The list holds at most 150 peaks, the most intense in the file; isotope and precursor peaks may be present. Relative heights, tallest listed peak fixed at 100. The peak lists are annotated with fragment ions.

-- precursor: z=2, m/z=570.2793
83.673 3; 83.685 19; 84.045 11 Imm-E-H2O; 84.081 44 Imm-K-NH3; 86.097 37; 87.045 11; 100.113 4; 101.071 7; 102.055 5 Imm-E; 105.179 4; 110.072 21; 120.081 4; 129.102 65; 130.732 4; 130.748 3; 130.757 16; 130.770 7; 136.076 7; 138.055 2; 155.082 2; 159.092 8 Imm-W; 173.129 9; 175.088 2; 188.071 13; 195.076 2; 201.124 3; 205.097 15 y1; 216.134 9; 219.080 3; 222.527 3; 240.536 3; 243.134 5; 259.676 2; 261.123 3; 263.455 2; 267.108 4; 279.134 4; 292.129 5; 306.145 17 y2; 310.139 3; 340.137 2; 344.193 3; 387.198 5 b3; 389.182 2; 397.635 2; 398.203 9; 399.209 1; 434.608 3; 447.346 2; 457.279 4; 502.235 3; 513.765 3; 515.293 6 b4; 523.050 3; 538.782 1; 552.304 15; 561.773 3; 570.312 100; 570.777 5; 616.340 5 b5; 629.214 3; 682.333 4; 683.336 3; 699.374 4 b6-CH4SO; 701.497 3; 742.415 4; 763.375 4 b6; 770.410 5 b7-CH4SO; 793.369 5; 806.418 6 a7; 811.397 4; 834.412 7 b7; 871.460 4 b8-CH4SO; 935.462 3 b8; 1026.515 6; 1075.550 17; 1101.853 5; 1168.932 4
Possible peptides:
1. RTEKTM[Oxidation]ATW - 90%
Mods: oxidation on M6
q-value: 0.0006
Order not fixed by the main ion series: R1-E3

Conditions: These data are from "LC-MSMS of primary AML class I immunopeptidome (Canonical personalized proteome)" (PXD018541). The sample originates from Homo sapiens. Sample conditions: material: leukemic blasts; clinical group: acute myeloid leukemia; extract: MHC class I peptides. A protease was not used on the sample before the peptides were measured. The mass spectrometer used for acquisition was Q Exactive HF.